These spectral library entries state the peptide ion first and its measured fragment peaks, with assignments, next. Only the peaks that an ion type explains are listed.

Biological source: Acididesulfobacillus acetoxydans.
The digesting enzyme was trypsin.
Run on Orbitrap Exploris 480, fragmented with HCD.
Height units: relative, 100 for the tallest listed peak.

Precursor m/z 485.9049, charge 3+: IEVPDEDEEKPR
102.056=5.1 "immonium E"
175.121=6.5 "y1"
213.088=7.2 "PD internal"
215.140=24.4 "a2"
243.135=35.8 "b2"
272.173=7.4 "y2"
342.132=4.4 "PDE internal"
372.175=3.7 "y9(3+)"
400.271=3.9 "y3"
451.716=5.0 "y7(2+)"
457.158=3.8 "PDED internal"
509.225=8.6 "y8(2+)"
529.313=5.0 "y4"
548.752=6.3 "y9-H2O(2+)"
549.250=6.8 "y9-NH3(2+)"
557.757=100.0 "y9(2+)"
607.293=12.0 "y10(2+)"
658.353=7.5 "y5"
773.382=8.0 "y6"
902.426=10.8 "y7"
1017.457=19.7 "y8"
1114.515=9.4 "y9"
Probability correct: 0.99

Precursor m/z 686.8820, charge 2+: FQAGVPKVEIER
120.081=54.9 "immonium F"
175.119=14.5 "y1"
226.157=6.4 "PK internal"
228.136=4.8 "AGV internal"
259.110=6.8 "b2-NH3"
276.136=34.5 "b2"
347.178=5.2 "b3"
387.170=5.1 "b4-NH3"
404.195=11.6 "b4"
435.759=11.5 "y7(2+)"
475.272=10.6 "a5"
503.267=5.1 "b5"
549.322=9.3 "y10(2+)"
604.840=4.8 "y11-NH3(2+)"
613.354=5.7 "y11(2+)"
645.357=5.4 "y5"
678.368=6.3 "prec-NH3(2+)"
773.455=4.8 "y6"
870.510=100.0 "y7"
969.586=5.5 "y8"
1026.609=16.7 "y9"
1097.639=32.3 "y10"
Probability correct: 0.90

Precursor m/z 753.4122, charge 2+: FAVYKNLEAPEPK
102.056=13.4 "immonium E"
120.082=30.8 "immonium F"
129.103=97.2 "y1-H2O"
136.076=20.7 "immonium Y"
191.119=21.3 "a2"
219.114=68.9 "b2"
226.157=16.8 "y2-H2O"
244.167=100.0 "y2"
292.167=15.8 "YK internal"
318.184=30.8 "b3"
470.263=36.8 "y4"
513.288=15.2 "y9(2+)"
541.303=26.8 "y5"
594.819=21.7 "y10(2+)"
644.359=21.0 "y11(2+)"
670.343=15.5 "y6"
679.874=13.8 "y12(2+)"
744.903=18.3 "prec-NH3(2+)"
783.429=26.1 "y7"
897.469=57.4 "y8"
965.509=16.0 "b8"
1025.568=42.3 "y9"
1036.550=26.4 "b9"
1188.631=43.4 "y10"
1262.649=14.0 "b11"
Probability correct: 0.99

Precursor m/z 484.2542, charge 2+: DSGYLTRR
112.088=5.9 "immonium R-NH3"
136.077=16.4 "immonium Y"
175.072=9.9 "a2"
175.120=24.2 "y1"
203.067=4.8 "b2"
242.078=6.8 "b3-H2O"
383.222=6.1 "y6(2+)"
415.245=11.5 "y3-NH3"
426.740=100.0 "y7(2+)"
475.251=12.8 "prec-H2O(2+)"
475.741=11.4 "prec-NH3(2+)"
528.329=21.8 "y4-NH3"
545.351=4.5 "y4"
691.388=8.1 "y5-NH3"
748.411=13.9 "y6-NH3"
793.385=7.4 "b7"
Probability correct: 0.98